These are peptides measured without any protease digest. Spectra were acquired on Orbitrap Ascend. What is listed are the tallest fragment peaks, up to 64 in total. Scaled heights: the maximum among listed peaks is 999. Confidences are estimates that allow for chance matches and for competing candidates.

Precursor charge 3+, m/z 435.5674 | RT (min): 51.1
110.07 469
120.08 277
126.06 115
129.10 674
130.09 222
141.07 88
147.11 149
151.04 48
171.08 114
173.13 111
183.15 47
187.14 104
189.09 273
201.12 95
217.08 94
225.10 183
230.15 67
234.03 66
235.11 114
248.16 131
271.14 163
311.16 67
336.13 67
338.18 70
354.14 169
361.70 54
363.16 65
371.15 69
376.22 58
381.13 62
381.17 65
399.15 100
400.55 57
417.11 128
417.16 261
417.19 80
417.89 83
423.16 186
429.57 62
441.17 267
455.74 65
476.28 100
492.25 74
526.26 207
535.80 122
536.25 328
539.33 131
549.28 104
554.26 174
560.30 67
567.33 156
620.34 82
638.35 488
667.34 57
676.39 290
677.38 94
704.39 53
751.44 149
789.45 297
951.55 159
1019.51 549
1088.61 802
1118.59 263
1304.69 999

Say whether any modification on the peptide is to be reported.
Negative.

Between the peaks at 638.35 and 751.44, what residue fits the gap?
The spacing of 113.09 matches leucine or isoleucine (L/I), whose residue mass is 113.08.

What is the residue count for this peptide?
The peptide is 11 residues long.

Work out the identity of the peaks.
{"y1": 147.11, "y2": 248.16, "y5": 638.35, "y6": 751.44, "y6^2": 376.22, "y8": 951.55, "y8^2": 476.28, "y9": 1088.61, "b2": 217.08, "b3": 354.14, "b4": 441.17, "b5": 554.26, "b6": 667.34, "b8^2": 455.74, "y1-H2O": 129.10, "y1-NH3": 130.09, "y2-H2O": 230.15, "y4-H2O": 492.25, "y5-H2O": 620.34, "y5-NH3^2": 311.16, "y9-H2O^2": 535.80, "b3-H2O": 336.13, "b4-H2O": 423.16, "b5-H2O": 536.25, "a2": 189.09, "a5": 526.26, "precursor-H2O^3": 429.57, "precursor": 1304.69, "internal-SI-CO": 173.13, "internal-SI": 201.12, "internal-HS": 225.10, "internal-HSI": 338.18, "Imm-H": 110.07, "Imm-F": 120.08}

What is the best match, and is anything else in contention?
SEHSIIKDFTK (very strong)

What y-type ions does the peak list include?
y1, y2, y5, y6, y8 and y9.

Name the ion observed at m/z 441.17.
Peak at m/z 441.17, assigned b4: the first 4 residues (SEHS), charge 1+.

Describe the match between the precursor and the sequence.
The theoretical value, m/z 435.5663, yields a relative error of +2.4 ppm.